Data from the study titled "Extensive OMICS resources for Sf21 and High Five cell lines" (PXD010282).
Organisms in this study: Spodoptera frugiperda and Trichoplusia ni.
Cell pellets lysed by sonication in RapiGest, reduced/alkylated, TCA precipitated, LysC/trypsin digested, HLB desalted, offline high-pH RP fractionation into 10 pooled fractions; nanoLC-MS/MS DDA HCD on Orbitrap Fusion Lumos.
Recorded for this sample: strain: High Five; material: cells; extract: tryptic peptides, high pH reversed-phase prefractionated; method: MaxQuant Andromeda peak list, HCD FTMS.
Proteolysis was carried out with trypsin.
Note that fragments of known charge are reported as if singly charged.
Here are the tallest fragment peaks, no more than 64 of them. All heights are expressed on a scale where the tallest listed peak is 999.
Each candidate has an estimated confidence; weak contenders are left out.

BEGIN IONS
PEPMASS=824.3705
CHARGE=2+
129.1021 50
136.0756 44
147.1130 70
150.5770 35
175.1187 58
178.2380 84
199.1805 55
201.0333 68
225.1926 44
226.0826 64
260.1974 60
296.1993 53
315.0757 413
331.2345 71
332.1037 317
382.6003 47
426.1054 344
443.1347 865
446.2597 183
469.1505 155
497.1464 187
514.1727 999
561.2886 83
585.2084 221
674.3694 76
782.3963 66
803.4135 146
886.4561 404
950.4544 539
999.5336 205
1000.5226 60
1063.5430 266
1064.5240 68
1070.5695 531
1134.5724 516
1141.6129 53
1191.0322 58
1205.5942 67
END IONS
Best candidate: C[Pyro-carbamidomethyl]GNQAAIM[Oxidation]ELDDALK, probability 75% or none of these, probability 25%
Neutral mass: 1646.726 Da
Peak annotations: 129.1021 y1-H2O | 147.1130 y1 | 201.0333 b2 | 260.1974 y2 | 315.0757 b3 | 331.2345 y3 | 426.1054 b4-NH3 | 443.1347 b4 | 446.2597 y4 | 497.1464 b5-NH3 | 514.1727 b5 | 561.2886 y5 | 585.2084 b6 | 674.3694 y6 | 803.4135 y7 | 886.4561 y8-CH4SO | 950.4544 y8 | 999.5336 y9-CH4SO | 1063.5430 y9 | 1070.5695 y10-CH4SO | 1134.5724 y10 | 1141.6129 y11-CH4SO